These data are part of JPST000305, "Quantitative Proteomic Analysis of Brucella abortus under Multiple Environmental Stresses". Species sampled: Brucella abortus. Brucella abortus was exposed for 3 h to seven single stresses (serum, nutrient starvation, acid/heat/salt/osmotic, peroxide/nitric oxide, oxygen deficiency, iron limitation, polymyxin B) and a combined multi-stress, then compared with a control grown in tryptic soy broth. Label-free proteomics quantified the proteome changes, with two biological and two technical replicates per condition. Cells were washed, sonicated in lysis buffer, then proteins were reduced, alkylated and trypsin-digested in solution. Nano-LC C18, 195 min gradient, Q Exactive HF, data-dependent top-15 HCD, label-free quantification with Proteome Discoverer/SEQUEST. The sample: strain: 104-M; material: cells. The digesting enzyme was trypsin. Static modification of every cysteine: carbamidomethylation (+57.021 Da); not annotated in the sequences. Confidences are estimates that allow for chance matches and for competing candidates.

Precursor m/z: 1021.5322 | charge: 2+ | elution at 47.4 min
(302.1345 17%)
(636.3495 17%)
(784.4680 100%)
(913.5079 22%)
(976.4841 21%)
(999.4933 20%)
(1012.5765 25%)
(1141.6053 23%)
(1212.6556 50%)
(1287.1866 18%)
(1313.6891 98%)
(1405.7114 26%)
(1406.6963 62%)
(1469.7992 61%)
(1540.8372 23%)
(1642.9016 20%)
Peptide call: EAAETAGVTAEVEPGVVGTVR (90%)
Mods: none; Calculated mass: 2041.0328 Da; Error: +8.4 ppm; Matched intensity: 69%; Bonds covered: 8 of 20; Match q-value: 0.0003; Source protein: SH3b domain-containing protein (BruAb1_2149, Q57A90); Position in protein: 128-148; Species: Brucella abortus; Residues whose order the peaks leave open: E1-T5, G7-V8, P14-R21
Fragment matches:
mz,ion
302.1345,internal AET
784.4680,y8
913.5079,y9
1012.5765,y10
1141.6053,y11
1212.6556,y12
1313.6891,y13
1469.7992,y15
1540.8372,y16